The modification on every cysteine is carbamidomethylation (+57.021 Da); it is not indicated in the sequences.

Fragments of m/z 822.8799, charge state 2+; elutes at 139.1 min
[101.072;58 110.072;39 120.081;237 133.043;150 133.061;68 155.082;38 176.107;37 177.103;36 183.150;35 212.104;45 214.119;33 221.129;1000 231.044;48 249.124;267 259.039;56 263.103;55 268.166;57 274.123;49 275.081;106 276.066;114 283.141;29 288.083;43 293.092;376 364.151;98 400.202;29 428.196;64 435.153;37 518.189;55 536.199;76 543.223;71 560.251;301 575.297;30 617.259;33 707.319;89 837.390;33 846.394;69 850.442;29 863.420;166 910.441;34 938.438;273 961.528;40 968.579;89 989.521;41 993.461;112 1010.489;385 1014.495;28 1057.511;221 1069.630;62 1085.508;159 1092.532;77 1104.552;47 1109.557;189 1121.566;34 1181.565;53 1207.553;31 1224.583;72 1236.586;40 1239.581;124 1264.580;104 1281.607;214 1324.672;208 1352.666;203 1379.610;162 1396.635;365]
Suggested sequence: TFDGDVFRFPGLCN
Probability correct: 0.99
Lower-ranked matches: none
Modifications: only the fixed ones; Molecular formula: C74H105N19O22S; Theoretical neutral mass: 1643.7402 Da; Stretches of unproven order: T1-F2, P10-G11
Matched peaks: 120.081 (F immonium), 133.043 (C(cam) immonium), 133.061 (y1), 155.082 (int PG), 221.129 (a2), 249.124 (b2), 263.103 (int FD), 268.166 (int PGL), 274.123 (int LC), 275.081 (y2-H2O), 276.066 (y2-NH3), 288.083 (int DGD), 293.092 (y2), 364.151 (b3), 428.196 (int PGLC), 435.153 (int FDGD), 518.189 (b5-H2O), 536.199 (b5), 543.223 (y5-NH3), 560.251 (y5), 617.259 (b6-H2O), 707.319 (y6), 846.394 (y7-NH3), 863.420 (y7), 910.441 (a8), 938.438 (b8), 993.461 (y8-NH3), 1010.489 (y8), 1057.511 (a9), 1085.508 (b9), 1092.532 (y9-NH3), 1109.557 (y9), 1207.553 (y10-NH3), 1224.583 (y10), 1239.581 (b11), 1264.580 (y11-NH3), 1281.607 (y11), 1324.672 (a12), 1352.666 (b12), 1379.610 (y12-NH3), 1396.635 (y12)

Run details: The sample was obtained from Homo sapiens. Method used for fragmentation: HCD.